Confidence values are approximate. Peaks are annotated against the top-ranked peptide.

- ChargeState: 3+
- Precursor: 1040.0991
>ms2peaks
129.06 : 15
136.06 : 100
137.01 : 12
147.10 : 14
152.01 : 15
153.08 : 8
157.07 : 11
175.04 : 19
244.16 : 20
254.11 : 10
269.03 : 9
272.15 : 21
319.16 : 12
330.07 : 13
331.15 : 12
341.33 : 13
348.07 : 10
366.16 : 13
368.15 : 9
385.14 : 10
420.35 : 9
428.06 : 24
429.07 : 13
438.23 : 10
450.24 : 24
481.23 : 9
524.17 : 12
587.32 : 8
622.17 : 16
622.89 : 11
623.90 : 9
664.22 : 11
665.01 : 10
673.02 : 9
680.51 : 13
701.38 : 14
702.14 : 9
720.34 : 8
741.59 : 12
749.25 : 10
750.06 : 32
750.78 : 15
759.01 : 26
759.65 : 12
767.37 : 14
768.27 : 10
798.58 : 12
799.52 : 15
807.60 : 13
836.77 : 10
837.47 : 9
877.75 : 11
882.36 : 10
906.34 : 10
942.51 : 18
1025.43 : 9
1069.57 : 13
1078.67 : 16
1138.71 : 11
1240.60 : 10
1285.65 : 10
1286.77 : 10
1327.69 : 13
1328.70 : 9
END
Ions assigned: none
Shortlist: unassigned

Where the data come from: The biological source of the sample is Mus musculus. For these measurements the instrument was Orbitrap Fusion Lumos. Fragment m/z values are accurate only to about 0.5.